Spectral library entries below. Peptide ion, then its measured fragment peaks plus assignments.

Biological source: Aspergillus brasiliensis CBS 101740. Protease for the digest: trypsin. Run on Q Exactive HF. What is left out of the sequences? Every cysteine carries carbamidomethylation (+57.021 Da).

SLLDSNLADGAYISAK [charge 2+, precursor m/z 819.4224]
'129.10','20' (y1-H2O)
'136.08','21' (Y immonium)
'173.13','100' (a2)
'201.12','84' (b2)
'214.08','23'
'226.25','18'
'281.28','19'
'295.65','18'
'305.18','34' (y3)
'418.26','20' (y4)
'530.13','19'
'647.29','19'
'684.32','19'
'709.39','58' (y7)
'756.83','19'
'824.41','28' (y8)
'857.50','22'
'895.45','56' (y9)
'1008.54','19' (y10)
'1209.60','23' (y12)
'1324.64','27' (y13)
Certainty: very high

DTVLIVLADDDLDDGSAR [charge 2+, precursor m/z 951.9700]
'136.08','16'
'146.11','9'
'162.15','8'
'199.07','9' (b2-H2O)
'207.47','9'
'217.08','14' (b2)
'227.17','17' (int. LI)
'270.28','9'
'286.77','9'
'298.14','63' (b3-H2O)
'302.57','16'
'302.61','48'
'311.25','10'
'314.20','12'
'316.15','70' (b3)
'326.24','15' (int. VLI)
'390.21','61' (y4)
'429.23','100' (b4)
'464.97','10'
'505.23','28' (y5)
'528.30','12'
'542.32','31' (b5)
'641.39','21' (b6)
'733.35','36' (y7)
'828.64','12'
'848.37','26' (y8)
'933.46','10'
'963.40','21' (y9)
'1078.43','34' (y10)
'1079.41','17'
'1149.46','83' (y11)
'1151.49','12'
'1262.54','78' (y12)
'1361.62','81' (y13)
'1362.60','41'
'1474.71','28' (y14)
Certainty: very high